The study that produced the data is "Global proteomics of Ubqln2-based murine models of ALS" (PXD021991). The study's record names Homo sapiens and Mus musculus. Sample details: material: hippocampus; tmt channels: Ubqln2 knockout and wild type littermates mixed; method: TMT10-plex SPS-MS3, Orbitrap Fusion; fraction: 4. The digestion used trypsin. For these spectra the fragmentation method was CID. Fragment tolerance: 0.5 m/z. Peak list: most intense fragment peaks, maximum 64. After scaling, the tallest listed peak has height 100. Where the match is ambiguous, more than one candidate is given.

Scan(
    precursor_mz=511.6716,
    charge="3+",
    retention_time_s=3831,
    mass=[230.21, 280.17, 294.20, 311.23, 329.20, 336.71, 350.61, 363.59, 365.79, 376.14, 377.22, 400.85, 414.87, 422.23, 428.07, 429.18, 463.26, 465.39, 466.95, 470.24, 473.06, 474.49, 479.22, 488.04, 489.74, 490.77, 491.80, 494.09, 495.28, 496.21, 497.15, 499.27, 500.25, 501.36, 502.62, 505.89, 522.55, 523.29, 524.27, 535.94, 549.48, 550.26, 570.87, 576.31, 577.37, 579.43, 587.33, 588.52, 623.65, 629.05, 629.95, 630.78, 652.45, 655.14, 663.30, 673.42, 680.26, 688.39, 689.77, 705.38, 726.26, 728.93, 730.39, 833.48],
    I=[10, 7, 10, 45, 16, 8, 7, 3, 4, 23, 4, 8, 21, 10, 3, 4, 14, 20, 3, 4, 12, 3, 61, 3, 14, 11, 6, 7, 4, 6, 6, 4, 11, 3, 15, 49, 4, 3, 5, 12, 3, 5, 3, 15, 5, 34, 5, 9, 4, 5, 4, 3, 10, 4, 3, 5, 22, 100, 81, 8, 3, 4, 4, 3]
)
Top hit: (tmt)-K(tmt)IQELSK(tmt) (0.60) or (tmt)-K(tmt)QLELSK(tmt) (0.35)
Different peptides fit this precursor.
Peak labels, assuming the first:
376.14: y1
463.26: y2
576.31: y3
705.38: y4
833.48: y5
587.33: b1
294.20: b1 2+
414.87: b3 2+
479.22: b4 2+
535.94: b5 2+
579.43: b6 2+
505.89: precursor-H2O 3+
377.22: y1 isotope
577.37: y3 isotope